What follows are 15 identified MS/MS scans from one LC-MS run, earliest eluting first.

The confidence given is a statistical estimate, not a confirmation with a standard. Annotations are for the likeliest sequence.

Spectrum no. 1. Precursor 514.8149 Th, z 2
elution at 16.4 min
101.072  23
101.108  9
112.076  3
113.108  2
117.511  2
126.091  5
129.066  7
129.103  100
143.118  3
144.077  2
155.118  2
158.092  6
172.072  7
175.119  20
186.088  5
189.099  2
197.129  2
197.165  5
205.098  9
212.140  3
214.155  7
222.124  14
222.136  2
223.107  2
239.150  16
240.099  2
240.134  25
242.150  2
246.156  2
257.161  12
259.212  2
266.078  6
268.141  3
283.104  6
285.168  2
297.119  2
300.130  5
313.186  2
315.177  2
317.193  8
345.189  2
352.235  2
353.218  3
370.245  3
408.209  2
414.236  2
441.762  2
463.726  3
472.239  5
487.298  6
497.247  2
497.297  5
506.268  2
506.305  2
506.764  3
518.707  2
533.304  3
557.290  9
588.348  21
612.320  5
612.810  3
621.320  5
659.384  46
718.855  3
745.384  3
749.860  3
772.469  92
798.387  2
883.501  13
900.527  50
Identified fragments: [(659.384, "y5"), (772.469, "y6 +I"), (900.527, "y7 +Q"), (257.161, "b2 +KQ"), (370.245, "b3 +I"), (441.762, "b7(2+)"), (129.103, "y1-H2O"), (883.501, "y7-NH3"), (239.150, "b2-H2O"), (240.134, "b2-NH3"), (352.235, "b3-H2O"), (353.218, "b3-NH3"), (101.108, "a1"), (506.305, "precursor-NH3(2+)"), (214.155, "int. QI-CO"), (242.150, "int. QI"), (101.072, "imm Q")]
Ranked matches:
* KQIKQQQK, highly likely, 90%

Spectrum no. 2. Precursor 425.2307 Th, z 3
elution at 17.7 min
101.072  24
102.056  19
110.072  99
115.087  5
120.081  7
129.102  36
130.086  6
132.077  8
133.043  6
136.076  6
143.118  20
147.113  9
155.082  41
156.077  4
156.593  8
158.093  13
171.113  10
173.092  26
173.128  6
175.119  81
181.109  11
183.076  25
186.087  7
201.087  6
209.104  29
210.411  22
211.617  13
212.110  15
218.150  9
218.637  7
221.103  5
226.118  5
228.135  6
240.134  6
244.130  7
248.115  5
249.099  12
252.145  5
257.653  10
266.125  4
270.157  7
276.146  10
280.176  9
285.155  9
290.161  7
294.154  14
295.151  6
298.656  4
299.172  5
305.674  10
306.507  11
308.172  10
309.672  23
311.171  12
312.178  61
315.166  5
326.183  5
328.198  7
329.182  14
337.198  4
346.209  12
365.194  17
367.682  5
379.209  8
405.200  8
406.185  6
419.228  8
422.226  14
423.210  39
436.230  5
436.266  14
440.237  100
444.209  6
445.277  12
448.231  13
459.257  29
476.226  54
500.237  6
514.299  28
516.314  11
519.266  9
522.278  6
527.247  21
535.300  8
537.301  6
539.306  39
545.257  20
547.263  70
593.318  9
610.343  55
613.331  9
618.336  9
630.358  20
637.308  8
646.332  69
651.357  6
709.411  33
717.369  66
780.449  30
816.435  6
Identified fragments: [(175.119, "y1 +R"), (312.178, "y2 +H"), (156.593, "y2(2+)"), (440.237, "y3 +Q"), (539.306, "y4 +V"), (270.157, "y4(2+)"), (610.343, "y5 +A"), (305.674, "y5(2+)"), (709.411, "y6 +V"), (780.449, "y7 +A"), (459.257, "y8(2+) +H"), (537.301, "y10(2+) +GV"), (201.087, "b2 +EA"), (158.093, "y1-NH3"), (295.151, "y2-NH3"), (422.226, "y3-H2O"), (423.210, "y3-NH3"), (212.110, "y3-NH3(2+)"), (522.278, "y4-NH3"), (593.318, "y5-NH3"), (183.076, "b2-H2O"), (476.226, "b5-H2O"), (547.263, "b6-H2O"), (646.332, "b7-H2O"), (717.369, "b8-H2O"), (816.435, "b9-H2O"), (102.056, "a1"), (173.092, "a2"), (419.228, "precursor-H2O(3+)"), (143.118, "int. AV-CO"), (171.113, "int. AV"), (181.109, "int. HA-CO"), (209.104, "int. HA"), (228.135, "int. VQ"), (266.125, "int. QH"), (294.154, "int. GVH"), (299.172, "int. AVQ"), (308.172, "int. VHA"), (365.194, "int. VQH"), (379.209, "int. HAVA"), (436.230, "int. AVQH"), (101.072, "imm Q"), (110.072, "imm H")]
Ranked matches:
* EAGVHAVAVQHR, almost certain, 99%

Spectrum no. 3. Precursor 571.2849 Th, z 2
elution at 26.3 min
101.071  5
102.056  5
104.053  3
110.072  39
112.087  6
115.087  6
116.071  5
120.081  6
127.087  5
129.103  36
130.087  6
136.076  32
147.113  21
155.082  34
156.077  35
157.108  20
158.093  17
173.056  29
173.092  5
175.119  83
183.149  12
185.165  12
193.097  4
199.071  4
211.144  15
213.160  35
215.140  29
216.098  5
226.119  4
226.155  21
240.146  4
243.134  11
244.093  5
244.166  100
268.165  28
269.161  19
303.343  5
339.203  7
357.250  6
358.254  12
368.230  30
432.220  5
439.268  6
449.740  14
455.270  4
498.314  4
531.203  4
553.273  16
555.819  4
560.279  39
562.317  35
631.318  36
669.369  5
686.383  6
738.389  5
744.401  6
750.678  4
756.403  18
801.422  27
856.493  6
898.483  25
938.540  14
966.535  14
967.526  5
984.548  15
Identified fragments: [(175.119, "y1 +R"), (432.220, "y4 +AGE"), (560.279, "y6 +GA"), (631.318, "y7 +A"), (744.401, "y8 +L"), (801.422, "y9 +G"), (898.483, "y10 +P"), (449.740, "y10(2+)"), (173.056, "b2 +DG"), (244.093, "b3 +A"), (157.108, "y1-H2O"), (158.093, "y1-NH3"), (216.098, "a3"), (226.119, "int. GAP"), (268.165, "int. PGL"), (339.203, "int. APGL"), (102.056, "imm E"), (112.087, "imm R-NH3")]
Ranked matches:
* DGAPGLAGAAGER, almost certain, 99%

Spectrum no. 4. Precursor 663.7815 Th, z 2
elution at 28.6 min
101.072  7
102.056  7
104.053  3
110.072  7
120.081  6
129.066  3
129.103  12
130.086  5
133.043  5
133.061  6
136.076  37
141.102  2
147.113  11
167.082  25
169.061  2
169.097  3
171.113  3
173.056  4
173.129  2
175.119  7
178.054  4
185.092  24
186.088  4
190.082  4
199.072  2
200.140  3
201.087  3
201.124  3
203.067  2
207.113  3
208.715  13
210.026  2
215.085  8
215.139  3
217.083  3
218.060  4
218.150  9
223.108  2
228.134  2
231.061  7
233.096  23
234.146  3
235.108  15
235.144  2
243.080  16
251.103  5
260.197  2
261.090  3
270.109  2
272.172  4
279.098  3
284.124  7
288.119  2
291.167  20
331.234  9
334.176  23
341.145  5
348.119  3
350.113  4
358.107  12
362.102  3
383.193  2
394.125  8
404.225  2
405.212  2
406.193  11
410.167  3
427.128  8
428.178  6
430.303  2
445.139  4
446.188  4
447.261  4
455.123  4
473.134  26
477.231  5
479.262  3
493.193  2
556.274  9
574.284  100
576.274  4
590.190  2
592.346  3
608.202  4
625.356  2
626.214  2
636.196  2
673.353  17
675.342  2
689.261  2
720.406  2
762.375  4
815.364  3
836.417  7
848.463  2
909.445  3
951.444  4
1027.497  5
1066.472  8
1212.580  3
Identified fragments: [(147.113, "y1 +K"), (234.146, "y2 +S"), (291.167, "y3 +G"), (406.193, "y4 +D"), (477.231, "y5 +A"), (574.284, "y6 +P"), (673.353, "y7 +V"), (836.417, "y8 +Y"), (951.444, "y9 +D"), (1066.472, "y10 +D"), (261.090, "b2 +EM"), (129.103, "y1-H2O"), (130.086, "y1-NH3"), (556.274, "y6-H2O"), (243.080, "b2-H2O"), (358.107, "b3-H2O"), (473.134, "b4-H2O"), (636.196, "b5-H2O"), (102.056, "a1"), (233.096, "a2"), (348.119, "a3"), (141.102, "int. PA-CO"), (169.097, "int. PA"), (173.056, "int. DG"), (203.067, "int. DD-CO"), (231.061, "int. DD"), (251.103, "int. DY-CO"), (279.098, "int. DY"), (284.124, "int. PAD"), (341.145, "int. PADG"), (362.102, "int. MDD"), (383.193, "int. VPAD"), (394.125, "int. DDY"), (428.178, "int. PADGS"), (493.193, "int. DDYV"), (104.053, "imm M"), (136.076, "imm Y")]
Ranked matches:
* EMDDYVPADGSK, almost certain, 99%

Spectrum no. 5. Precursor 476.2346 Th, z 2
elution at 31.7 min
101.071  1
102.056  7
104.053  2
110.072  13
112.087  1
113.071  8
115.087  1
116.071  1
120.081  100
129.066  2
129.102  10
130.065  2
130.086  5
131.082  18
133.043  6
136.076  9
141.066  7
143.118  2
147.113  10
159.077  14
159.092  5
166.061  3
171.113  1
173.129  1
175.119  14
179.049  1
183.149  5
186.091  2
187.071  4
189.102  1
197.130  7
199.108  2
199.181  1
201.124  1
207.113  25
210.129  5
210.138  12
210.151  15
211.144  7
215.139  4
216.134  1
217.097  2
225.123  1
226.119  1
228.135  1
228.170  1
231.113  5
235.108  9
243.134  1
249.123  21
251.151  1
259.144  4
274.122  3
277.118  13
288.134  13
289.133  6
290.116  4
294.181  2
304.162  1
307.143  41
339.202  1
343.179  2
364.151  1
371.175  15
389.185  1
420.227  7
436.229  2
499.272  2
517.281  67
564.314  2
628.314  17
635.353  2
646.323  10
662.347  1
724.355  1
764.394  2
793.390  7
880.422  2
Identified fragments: [(147.113, "y1 +K"), (307.143, "y2 +C(cam)"), (420.227, "y3 +L"), (517.281, "y4 +P"), (259.144, "y4(2+)"), (646.323, "y5 +E"), (793.390, "y6 +F"), (880.422, "y7 +S"), (159.077, "b2 +AS"), (129.102, "y1-H2O"), (130.086, "y1-NH3"), (289.133, "y2-H2O"), (290.116, "y2-NH3"), (499.272, "y4-H2O"), (628.314, "y5-H2O"), (141.066, "b2-H2O"), (288.134, "b3-H2O"), (131.082, "a2"), (183.149, "int. PL-CO"), (207.113, "int. SF-CO"), (211.144, "int. PL"), (217.097, "int. SF-H2O"), (235.108, "int. SF"), (249.123, "int. FE-CO"), (274.122, "int. LC(cam)"), (277.118, "int. FE"), (364.151, "int. SFE"), (371.175, "int. PLC(cam)"), (102.056, "imm E"), (120.081, "imm F"), (133.043, "imm C(cam)")]
Ranked matches:
* ASFEPLC(cam)K, almost certain, 99%

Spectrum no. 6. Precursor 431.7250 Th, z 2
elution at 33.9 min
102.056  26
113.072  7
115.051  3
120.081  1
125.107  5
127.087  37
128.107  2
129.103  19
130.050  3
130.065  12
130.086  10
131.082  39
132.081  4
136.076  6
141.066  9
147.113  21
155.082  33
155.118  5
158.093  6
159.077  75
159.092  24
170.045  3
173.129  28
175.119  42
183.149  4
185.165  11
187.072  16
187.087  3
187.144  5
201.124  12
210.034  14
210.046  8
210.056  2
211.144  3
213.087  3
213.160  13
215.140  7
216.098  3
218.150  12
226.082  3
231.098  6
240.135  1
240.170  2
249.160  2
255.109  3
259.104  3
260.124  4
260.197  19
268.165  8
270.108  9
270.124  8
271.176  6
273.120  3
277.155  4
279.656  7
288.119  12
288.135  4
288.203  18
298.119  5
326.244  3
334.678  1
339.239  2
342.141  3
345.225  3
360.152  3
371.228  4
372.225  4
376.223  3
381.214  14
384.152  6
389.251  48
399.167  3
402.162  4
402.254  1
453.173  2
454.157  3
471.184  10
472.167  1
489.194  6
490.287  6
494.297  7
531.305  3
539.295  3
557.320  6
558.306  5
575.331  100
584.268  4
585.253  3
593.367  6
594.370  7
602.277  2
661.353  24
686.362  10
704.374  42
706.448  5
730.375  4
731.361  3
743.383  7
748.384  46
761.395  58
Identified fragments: [(175.119, "y1 +R"), (288.203, "y2 +L"), (389.251, "y3 +T"), (575.331, "y4 +W"), (704.374, "y5 +E"), (761.395, "y6 +G"), (159.077, "b2 +TG"), (288.119, "b3 +E"), (158.093, "y1-NH3"), (271.176, "y2-NH3"), (372.225, "y3-NH3"), (557.320, "y4-H2O"), (558.306, "y4-NH3"), (279.656, "y4-NH3(2+)"), (686.362, "y5-H2O"), (743.383, "y6-H2O"), (141.066, "b2-H2O"), (270.108, "b3-H2O"), (131.082, "a2"), (260.124, "a3"), (187.072, "int. GE"), (187.144, "int. TL-CO"), (215.140, "int. TL"), (270.124, "int. WT-H2O"), (288.135, "int. WT"), (102.056, "imm E"), (159.092, "imm W")]
Ranked matches:
* TGEWTLR, almost certain, 99%
Further peaks fit a co-eluting peptide: GPLVIYAK/2 at m/z 430.77, with y1 147.113, b2 155.082, y2 218.150, b3 268.165, y3 381.214, y4 494.297, y5 593.367, y6 706.448

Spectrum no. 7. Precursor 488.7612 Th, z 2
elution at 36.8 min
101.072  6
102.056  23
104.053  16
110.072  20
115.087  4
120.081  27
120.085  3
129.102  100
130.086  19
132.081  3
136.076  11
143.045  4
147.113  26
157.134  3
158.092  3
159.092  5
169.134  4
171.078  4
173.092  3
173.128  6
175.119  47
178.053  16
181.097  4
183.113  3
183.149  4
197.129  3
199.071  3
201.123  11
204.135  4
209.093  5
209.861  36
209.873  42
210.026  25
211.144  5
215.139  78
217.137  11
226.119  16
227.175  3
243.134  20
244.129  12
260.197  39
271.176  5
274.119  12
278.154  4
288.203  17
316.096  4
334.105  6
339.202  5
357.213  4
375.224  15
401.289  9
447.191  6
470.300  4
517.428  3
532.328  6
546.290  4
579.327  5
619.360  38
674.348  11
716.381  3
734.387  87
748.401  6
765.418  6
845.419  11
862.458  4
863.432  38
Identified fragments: [(175.119, "y1 +R"), (288.203, "y2 +I"), (401.289, "y3 +L"), (532.328, "y4 +M"), (619.360, "y5 +S"), (734.387, "y6 +D"), (863.432, "y7 +E"), (243.134, "b2 +LE"), (158.092, "y1-NH3"), (271.176, "y2-NH3"), (716.381, "y6-H2O"), (845.419, "y7-H2O"), (215.139, "a2"), (316.096, "int. DSM-H2O"), (334.105, "int. DSM"), (447.191, "int. DSML"), (102.056, "imm E"), (104.053, "imm M")]
Ranked matches:
* LEDSMLIR, almost certain, 99%

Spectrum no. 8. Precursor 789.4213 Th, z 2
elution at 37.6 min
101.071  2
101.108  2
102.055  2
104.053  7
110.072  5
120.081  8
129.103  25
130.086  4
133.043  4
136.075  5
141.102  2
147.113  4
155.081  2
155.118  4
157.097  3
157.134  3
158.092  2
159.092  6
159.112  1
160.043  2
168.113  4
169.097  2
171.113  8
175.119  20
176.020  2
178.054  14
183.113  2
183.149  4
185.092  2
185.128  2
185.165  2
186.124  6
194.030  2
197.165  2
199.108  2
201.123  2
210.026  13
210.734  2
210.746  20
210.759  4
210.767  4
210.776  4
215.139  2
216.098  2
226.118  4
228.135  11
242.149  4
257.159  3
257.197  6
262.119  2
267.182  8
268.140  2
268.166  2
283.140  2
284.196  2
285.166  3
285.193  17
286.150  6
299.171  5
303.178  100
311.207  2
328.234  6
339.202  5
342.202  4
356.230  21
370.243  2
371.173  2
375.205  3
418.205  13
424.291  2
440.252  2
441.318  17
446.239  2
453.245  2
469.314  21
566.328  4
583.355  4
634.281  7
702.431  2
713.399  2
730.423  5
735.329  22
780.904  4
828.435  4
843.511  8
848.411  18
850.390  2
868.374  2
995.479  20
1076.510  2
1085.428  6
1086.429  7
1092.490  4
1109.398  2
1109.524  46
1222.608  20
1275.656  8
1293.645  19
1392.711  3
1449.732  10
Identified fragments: [(175.119, "y1 +R"), (303.178, "y2 +Q"), (418.205, "y3 +D"), (634.281, "y5 +TD"), (735.329, "y6 +T"), (848.411, "y7 +I"), (995.479, "y8 +F"), (1109.524, "y9 +N"), (1222.608, "y10 +I"), (1293.645, "y11 +A"), (1392.711, "y12 +V"), (1449.732, "y13 +G"), (186.124, "b2 +KG"), (285.193, "b3 +V"), (356.230, "b4 +A"), (469.314, "b5 +I"), (583.355, "b6 +N"), (730.423, "b7 +F"), (843.511, "b8 +I"), (1275.656, "b12"), (158.092, "y1-NH3"), (285.166, "y2-H2O"), (286.150, "y2-NH3"), (1092.490, "y9-NH3"), (168.113, "b2-H2O"), (169.097, "b2-NH3"), (267.182, "b3-H2O"), (268.166, "b3-NH3"), (339.202, "b4-NH3"), (566.328, "b6-NH3"), (713.399, "b7-NH3"), (101.108, "a1"), (257.197, "a3"), (328.234, "a4"), (441.318, "a5"), (702.431, "a7"), (780.904, "precursor-NH3(2+)"), (129.103, "int. GV-CO"), (157.097, "int. GV"), (157.134, "int. AI-CO"), (171.113, "int. VA"), (185.128, "int. AI"), (215.139, "int. IT"), (228.135, "int. IN"), (262.119, "int. NF"), (284.196, "int. VAI"), (299.171, "int. AIN"), (375.205, "int. INF"), (446.239, "int. AINF"), (101.071, "imm Q"), (120.081, "imm F")]
Ranked matches:
* KGVAINFITTDDQR, almost certain, 99%

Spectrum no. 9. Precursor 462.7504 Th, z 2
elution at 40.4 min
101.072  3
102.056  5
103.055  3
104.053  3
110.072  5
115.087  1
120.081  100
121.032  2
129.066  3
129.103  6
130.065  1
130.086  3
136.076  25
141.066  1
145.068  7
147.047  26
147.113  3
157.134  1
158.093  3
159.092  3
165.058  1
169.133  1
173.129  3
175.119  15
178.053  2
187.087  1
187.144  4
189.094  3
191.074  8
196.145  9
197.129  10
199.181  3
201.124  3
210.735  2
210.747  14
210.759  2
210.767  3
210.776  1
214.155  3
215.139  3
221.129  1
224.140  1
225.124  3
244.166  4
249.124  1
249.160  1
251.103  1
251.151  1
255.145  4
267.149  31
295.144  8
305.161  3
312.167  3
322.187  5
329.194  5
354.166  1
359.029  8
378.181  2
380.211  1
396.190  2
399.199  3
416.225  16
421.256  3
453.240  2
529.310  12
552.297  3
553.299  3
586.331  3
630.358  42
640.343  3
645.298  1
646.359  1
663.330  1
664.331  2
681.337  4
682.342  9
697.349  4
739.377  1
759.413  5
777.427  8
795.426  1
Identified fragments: [(175.119, "y1 +R"), (329.194, "y3 +GP"), (416.225, "y4 +S"), (529.310, "y5 +L"), (630.358, "y6 +T"), (777.427, "y7 +F"), (295.144, "b2 +FF"), (396.190, "b3 +T"), (158.093, "y1-NH3"), (255.145, "y2-NH3"), (312.167, "y3-NH3"), (399.199, "y4-NH3"), (759.413, "y7-H2O"), (380.211, "y7-H2O(2+)"), (378.181, "b3-H2O"), (267.149, "a2"), (173.129, "int. LS-CO"), (187.144, "int. TL-CO"), (197.129, "int. TL-H2O"), (201.124, "int. LS"), (215.139, "int. TL"), (221.129, "int. FT-CO"), (249.124, "int. FT"), (120.081, "imm F")]
Ranked matches:
* FFTLSGPR, almost certain, 99%

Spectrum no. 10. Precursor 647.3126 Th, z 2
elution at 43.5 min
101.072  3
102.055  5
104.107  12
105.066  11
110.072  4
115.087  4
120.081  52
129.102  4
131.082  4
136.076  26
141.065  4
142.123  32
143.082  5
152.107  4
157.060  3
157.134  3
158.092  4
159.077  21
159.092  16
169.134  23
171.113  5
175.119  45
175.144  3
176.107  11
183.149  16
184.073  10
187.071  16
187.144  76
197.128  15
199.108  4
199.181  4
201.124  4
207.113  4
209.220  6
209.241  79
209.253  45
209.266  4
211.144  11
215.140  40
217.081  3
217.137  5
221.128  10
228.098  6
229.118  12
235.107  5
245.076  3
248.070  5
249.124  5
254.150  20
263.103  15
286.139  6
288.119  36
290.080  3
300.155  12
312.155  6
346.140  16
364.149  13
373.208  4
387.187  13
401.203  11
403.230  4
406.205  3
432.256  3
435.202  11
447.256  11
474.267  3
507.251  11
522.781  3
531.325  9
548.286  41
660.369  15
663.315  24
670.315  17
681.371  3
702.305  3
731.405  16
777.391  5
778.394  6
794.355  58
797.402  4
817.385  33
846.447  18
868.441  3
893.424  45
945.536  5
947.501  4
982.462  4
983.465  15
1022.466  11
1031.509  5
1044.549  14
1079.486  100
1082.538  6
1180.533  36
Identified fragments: [(175.119, "y1 +R"), (435.202, "y3 +ME"), (548.286, "y4 +I"), (663.315, "y5 +D"), (794.355, "y6 +M"), (893.424, "y7 +V"), (1022.466, "y8 +E"), (1079.486, "y9 +G"), (1180.533, "y10 +T"), (215.140, "b2 +IT"), (401.203, "b4 +GE"), (158.092, "y1-NH3"), (197.128, "b2-H2O"), (254.150, "b3-H2O"), (187.144, "a2"), (373.208, "a4"), (286.139, "int. GEV"), (288.119, "int. TGE"), (387.187, "int. TGEV"), (102.055, "imm E")]
Ranked matches:
* ITGEVMDIMER, almost certain, 99%

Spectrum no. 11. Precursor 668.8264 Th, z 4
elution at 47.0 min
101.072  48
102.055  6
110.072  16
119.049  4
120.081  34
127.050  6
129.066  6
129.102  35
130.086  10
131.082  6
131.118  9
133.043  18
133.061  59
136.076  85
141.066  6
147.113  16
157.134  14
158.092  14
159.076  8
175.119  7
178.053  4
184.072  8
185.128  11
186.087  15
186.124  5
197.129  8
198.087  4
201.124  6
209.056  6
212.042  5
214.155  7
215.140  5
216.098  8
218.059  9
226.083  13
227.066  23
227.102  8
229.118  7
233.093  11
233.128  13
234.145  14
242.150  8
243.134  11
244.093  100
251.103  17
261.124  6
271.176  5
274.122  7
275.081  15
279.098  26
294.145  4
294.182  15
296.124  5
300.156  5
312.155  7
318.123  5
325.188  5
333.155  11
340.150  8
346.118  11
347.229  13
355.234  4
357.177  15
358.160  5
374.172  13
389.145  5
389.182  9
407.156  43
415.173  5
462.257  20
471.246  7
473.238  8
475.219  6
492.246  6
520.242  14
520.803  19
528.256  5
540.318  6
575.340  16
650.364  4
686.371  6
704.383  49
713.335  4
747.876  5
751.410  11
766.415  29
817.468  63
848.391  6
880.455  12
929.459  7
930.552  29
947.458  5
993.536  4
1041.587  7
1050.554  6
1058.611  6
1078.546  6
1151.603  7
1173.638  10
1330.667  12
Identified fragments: [(147.113, "y1 +K"), (294.182, "y2 +F"), (197.129, "y3(2+) +V"), (540.318, "y4 +F"), (766.415, "y6 +PE"), (1330.667, "y11"), (929.459, "y15(2+)"), (1078.546, "y19(2+)"), (244.093, "b2 +DQ"), (357.177, "b3 +I"), (129.102, "y1-H2O"), (130.086, "y1-NH3"), (226.083, "b2-H2O"), (227.066, "b2-NH3"), (340.150, "b3-NH3"), (216.098, "a2"), (186.087, "int. GGA"), (242.150, "int. GAL"), (275.081, "int. C(cam)GG"), (346.118, "int. C(cam)GGA"), (374.172, "int. PEF"), (415.173, "int. YNH"), (473.238, "int. PEFV"), (528.256, "int. LYNH"), (101.072, "imm Q"), (102.055, "imm E"), (110.072, "imm H"), (120.081, "imm F"), (133.043, "imm C(cam)"), (136.076, "imm Y")]
Ranked matches:
* DQIC(cam)GGALYNHIYESGKPEFVFK, highly likely, 90%

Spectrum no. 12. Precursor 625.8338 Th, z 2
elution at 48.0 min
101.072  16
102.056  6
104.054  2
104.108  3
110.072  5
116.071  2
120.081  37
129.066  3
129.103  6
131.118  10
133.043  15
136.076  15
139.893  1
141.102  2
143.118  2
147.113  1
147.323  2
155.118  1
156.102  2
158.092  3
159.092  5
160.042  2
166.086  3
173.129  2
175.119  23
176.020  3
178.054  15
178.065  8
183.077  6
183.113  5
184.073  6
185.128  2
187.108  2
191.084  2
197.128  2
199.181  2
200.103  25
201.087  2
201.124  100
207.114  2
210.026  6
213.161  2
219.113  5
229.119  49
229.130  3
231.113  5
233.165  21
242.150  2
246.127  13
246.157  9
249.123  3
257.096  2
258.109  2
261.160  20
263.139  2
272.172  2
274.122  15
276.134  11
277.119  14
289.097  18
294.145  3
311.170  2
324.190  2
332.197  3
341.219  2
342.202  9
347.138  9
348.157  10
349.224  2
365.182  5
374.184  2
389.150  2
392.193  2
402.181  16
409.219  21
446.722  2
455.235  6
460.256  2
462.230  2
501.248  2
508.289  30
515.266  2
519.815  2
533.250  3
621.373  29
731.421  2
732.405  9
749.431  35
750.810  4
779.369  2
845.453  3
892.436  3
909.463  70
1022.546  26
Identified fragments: [(175.119, "y1 +R"), (246.157, "y2 +A"), (409.219, "y3 +Y"), (508.289, "y4 +V"), (621.373, "y5 +I"), (749.431, "y6 +Q"), (909.463, "y7 +C(cam)"), (455.235, "y7(2+)"), (1022.546, "y8 +I"), (229.119, "b2 +DI"), (342.202, "b3 +I"), (158.092, "y1-NH3"), (229.130, "y2-NH3"), (392.193, "y3-NH3"), (732.405, "y6-NH3"), (892.436, "y7-NH3"), (446.722, "y7-NH3(2+)"), (324.190, "b3-H2O"), (201.124, "a2"), (213.161, "int. IV"), (242.150, "int. QI"), (246.127, "int. IC(cam)-CO"), (263.139, "int. VY"), (274.122, "int. IC(cam)"), (289.097, "int. C(cam)Q"), (341.219, "int. QIV"), (402.181, "int. IC(cam)Q"), (501.248, "int. C(cam)QIV"), (515.266, "int. IIC(cam)Q"), (101.072, "imm Q"), (133.043, "imm C(cam)"), (136.076, "imm Y")]
Ranked matches:
* DIIC(cam)QIVYAR, almost certain, 99%

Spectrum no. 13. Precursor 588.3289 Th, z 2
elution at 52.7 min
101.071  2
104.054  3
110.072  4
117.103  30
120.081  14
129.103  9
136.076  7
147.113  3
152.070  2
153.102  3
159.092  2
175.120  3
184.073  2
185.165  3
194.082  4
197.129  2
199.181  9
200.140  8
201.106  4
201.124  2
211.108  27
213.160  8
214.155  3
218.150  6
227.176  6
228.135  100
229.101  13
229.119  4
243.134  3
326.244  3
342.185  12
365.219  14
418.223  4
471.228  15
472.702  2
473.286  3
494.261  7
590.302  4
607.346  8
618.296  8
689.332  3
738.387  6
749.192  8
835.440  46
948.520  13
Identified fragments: [(147.113, "y1 +K"), (218.150, "y2 +A"), (365.219, "y3 +F"), (494.261, "y4 +E"), (607.346, "y5 +L"), (738.387, "y6 +M"), (835.440, "y7 +P"), (418.223, "y7(2+)"), (948.520, "y8 +I"), (228.135, "b2 +VQ"), (129.103, "y1-H2O"), (201.124, "y2-NH3"), (211.108, "b2-NH3"), (200.140, "a2"), (201.106, "int. PM-CO"), (229.101, "int. PM"), (243.134, "int. LE"), (342.185, "int. IPM"), (471.228, "int. PMLE"), (618.296, "int. PMLEF"), (689.332, "int. PMLEFA"), (101.071, "imm Q"), (104.054, "imm M"), (120.081, "imm F")]
Ranked matches:
* VQIPMLEFAK, almost certain, 99%

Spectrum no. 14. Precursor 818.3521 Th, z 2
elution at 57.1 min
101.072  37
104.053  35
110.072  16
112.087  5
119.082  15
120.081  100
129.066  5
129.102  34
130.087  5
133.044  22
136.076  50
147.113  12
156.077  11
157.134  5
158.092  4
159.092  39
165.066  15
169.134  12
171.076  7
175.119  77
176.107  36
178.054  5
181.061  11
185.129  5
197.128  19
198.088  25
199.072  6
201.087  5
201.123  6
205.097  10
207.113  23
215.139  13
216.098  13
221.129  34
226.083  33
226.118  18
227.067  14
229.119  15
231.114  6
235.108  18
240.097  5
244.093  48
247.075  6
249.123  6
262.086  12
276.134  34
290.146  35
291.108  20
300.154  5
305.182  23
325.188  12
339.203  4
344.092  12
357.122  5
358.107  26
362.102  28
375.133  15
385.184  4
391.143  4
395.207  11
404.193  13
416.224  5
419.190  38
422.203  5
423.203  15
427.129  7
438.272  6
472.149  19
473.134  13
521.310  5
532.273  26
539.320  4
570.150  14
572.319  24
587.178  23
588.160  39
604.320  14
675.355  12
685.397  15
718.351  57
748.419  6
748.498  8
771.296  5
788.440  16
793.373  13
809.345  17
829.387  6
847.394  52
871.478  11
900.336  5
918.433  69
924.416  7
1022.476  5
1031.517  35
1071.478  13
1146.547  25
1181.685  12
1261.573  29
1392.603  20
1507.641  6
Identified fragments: [(175.119, "y1 +R"), (290.146, "y2 +D"), (419.190, "y3 +E"), (532.273, "y4 +I"), (718.351, "y5 +W"), (847.394, "y6 +E"), (918.433, "y7 +A"), (1031.517, "y8 +L"), (1146.547, "y9 +D"), (1261.573, "y10 +D"), (1392.603, "y11 +M"), (1507.641, "y12 +D"), (244.093, "b2 +QD"), (375.133, "b3 +M"), (158.092, "y1-NH3"), (829.387, "y6-H2O"), (226.083, "b2-H2O"), (227.067, "b2-NH3"), (357.122, "b3-H2O"), (358.107, "b3-NH3"), (472.149, "b4-H2O"), (473.134, "b4-NH3"), (587.178, "b5-H2O"), (588.160, "b5-NH3"), (771.296, "b7-H2O"), (900.336, "b8-H2O"), (101.072, "a1"), (216.098, "a2"), (809.345, "precursor-H2O(2+)"), (157.134, "int. LA-CO"), (185.129, "int. LA"), (201.087, "int. AE"), (201.123, "int. DL-CO"), (229.119, "int. DL"), (247.075, "int. DM"), (300.154, "int. DLA"), (362.102, "int. DMD"), (104.053, "imm M"), (112.087, "imm R-NH3"), (159.092, "imm W")]
Ranked matches:
* QDMDDLAEWIEDR, almost certain, 99%

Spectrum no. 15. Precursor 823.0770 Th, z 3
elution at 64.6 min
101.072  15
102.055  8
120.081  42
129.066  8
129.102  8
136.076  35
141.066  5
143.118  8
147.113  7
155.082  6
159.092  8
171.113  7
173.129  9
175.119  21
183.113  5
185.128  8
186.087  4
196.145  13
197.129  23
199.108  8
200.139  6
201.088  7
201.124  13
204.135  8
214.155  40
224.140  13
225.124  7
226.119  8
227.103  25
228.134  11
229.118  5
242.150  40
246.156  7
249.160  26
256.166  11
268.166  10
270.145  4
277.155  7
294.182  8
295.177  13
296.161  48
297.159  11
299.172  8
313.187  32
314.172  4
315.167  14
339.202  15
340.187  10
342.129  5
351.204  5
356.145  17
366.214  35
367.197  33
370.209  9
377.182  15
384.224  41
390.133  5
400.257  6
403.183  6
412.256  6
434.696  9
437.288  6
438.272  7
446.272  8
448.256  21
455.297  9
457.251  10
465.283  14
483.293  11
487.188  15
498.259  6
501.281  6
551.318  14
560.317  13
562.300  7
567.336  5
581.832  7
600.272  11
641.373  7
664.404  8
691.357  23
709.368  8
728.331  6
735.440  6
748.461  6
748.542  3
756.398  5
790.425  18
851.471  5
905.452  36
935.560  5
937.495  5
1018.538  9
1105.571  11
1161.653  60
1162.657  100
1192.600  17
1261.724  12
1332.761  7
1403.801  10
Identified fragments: [(175.119, "y1 +R"), (246.156, "y2 +A"), (446.272, "y4 +SI"), (560.317, "y5 +N"), (691.357, "y6 +M"), (790.425, "y7 +V"), (905.452, "y8 +D"), (1018.538, "y9 +I"), (1105.571, "y10 +S"), (1192.600, "y11 +S"), (277.155, "b2 +IY"), (249.160, "a2"), (101.072, "imm Q"), (102.055, "imm E"), (136.076, "imm Y")]
Ranked matches:
* IYPEEMIQTGISSIDVMNSIAR, almost certain, 99%

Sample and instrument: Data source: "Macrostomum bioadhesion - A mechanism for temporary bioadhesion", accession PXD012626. The sample analysed here came from Macrostomum lignano. The sample: strain: DV1; material: tail tissue; extract: deglycosylated. Proteins were proteolysed with trypsin. Spectra from Q Exactive, fragmentation method HCD.